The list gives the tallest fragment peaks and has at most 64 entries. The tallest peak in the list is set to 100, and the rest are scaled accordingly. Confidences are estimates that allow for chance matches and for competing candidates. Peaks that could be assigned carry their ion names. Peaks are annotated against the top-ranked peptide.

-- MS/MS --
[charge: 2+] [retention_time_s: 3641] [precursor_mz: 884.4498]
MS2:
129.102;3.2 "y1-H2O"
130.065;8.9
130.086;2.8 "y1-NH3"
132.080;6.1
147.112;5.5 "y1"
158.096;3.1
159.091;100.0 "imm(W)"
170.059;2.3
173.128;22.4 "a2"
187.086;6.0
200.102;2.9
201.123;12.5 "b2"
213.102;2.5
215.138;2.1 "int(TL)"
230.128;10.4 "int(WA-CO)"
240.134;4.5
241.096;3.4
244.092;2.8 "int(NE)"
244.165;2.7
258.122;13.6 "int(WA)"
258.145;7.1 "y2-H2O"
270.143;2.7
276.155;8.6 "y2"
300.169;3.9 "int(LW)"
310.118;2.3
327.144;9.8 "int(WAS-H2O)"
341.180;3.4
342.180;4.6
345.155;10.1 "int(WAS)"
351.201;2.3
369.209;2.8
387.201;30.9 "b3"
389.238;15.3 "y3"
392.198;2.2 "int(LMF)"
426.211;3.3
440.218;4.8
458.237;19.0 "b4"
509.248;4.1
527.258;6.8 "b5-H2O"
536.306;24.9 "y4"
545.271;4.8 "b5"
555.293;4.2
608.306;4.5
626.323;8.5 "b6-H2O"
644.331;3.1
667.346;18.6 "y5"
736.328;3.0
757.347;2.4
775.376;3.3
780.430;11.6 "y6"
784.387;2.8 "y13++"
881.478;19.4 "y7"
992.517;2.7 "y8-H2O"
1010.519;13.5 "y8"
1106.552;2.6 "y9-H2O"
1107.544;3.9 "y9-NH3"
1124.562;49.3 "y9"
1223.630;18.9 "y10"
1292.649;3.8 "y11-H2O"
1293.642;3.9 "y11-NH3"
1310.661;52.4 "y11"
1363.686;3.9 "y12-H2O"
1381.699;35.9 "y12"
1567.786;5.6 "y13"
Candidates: {"SLWASVNETLMFLEK": "confident"}
PTMs: none | Elemental formula: C81H126N18O24S | Backbone bonds with an ion: 13 of 14 | Source protein: HAUS augmin-like complex subunit 6 (HAUS6, Q7Z4H7) | Protein positions: 236-250 | Taxon: Homo sapiens

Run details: The sample was prepared from Homo sapiens. For digestion, trypsin was used. Fragmentation type: HCD.